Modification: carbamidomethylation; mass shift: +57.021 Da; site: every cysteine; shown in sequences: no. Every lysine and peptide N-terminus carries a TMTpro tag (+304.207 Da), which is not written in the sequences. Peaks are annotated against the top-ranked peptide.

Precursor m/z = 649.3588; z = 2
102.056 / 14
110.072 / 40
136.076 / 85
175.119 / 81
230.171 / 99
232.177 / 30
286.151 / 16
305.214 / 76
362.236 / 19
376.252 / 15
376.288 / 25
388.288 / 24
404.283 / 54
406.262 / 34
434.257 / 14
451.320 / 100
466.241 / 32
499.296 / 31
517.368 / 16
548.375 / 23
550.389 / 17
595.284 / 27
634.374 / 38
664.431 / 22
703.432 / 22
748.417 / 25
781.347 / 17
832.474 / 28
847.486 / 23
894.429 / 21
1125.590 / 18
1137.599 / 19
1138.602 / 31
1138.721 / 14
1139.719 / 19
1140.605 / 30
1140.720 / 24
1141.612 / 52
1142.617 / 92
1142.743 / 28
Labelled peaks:
y1: 175.119
y3: 466.241
y4: 595.284
y6: 781.347
y7: 894.429
b1: 404.283
b2: 517.368
b4: 703.432
b5: 832.474
y2-NH3: 286.151
a1: 376.288
Imm-E: 102.056
Imm-Y: 136.076
intact tag: 305.214
Proposed sequence: VIGEEYQR
Conf.: near certain, 99%
Chemical formula: C51[13C]7H93N13[15N]2O18; Calculated monoisotopic mass: 1296.6999 Da; Precursor error: +2.5 ppm; Share of listed intensity explained: 37%; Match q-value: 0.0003; Order not shown by the fragments: G3-E4, Y6-Q7

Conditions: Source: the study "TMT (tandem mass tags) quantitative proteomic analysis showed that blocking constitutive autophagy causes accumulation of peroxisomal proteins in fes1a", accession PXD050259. The sample was obtained from Arabidopsis thaliana. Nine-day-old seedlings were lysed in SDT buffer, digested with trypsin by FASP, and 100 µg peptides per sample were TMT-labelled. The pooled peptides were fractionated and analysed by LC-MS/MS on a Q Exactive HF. Protease for the digest: trypsin. Instrument: Q Exactive HF; fragmentation: HCD.